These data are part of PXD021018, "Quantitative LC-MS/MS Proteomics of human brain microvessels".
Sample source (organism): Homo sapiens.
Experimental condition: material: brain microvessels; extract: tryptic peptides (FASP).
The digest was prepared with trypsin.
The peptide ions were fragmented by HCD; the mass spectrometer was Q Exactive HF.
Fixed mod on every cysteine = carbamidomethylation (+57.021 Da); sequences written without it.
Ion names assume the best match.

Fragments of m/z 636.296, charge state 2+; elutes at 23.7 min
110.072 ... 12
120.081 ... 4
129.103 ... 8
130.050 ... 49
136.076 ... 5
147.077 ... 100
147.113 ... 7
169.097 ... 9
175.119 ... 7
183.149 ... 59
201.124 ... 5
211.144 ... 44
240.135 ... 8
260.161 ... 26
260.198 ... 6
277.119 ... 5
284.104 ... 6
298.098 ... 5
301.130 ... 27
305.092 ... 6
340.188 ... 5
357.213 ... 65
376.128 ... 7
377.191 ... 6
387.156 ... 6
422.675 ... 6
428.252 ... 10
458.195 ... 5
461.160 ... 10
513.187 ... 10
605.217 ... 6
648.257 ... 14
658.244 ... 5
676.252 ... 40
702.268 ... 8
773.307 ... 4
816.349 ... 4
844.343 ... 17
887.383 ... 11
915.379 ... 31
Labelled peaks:
- y(1), 147.08
- y(2), 260.16
- y(3), 357.21
- y(4), 428.25
- b(2), 301.13
- b(3), 461.16
- b(5), 605.22
- b(6), 676.25
- b(7), 773.31
- b(7)^2+, 387.16
- b(8), 844.34
- b(8)^2+, 422.68
- b(9), 915.38
- b(9)^2+, 458.20
- y(1)-NH3, 130.05
- y(3)-NH3, 340.19
- b(6)-H2O, 658.24
- a(6), 648.26
- a(8), 816.35
- a(9), 887.38
- internal-AP, 169.10
- internal-PL-CO, 183.15
- internal-PL, 211.14
- internal-APA, 240.14
- internal-HC, 298.10
- internal-CSG, 305.09
- internal-CSGA, 376.13
- imm. H, 110.07
- imm. Y, 136.08
Top candidate: YHCSGAPAAPLQ, probability 99%
Modifications: only the fixed ones; Chemical formula: C55H82N16O17S; Intensity explained: 89%; Source protein: Calcium/calmodulin-dependent protein kinase type II subunit gamma (CAMK2G, Q13555); Protein's organism: Homo sapiens; Observed mass: 1270.577 Da; Residues whose order the peaks leave open: Y1-H2, S4-G5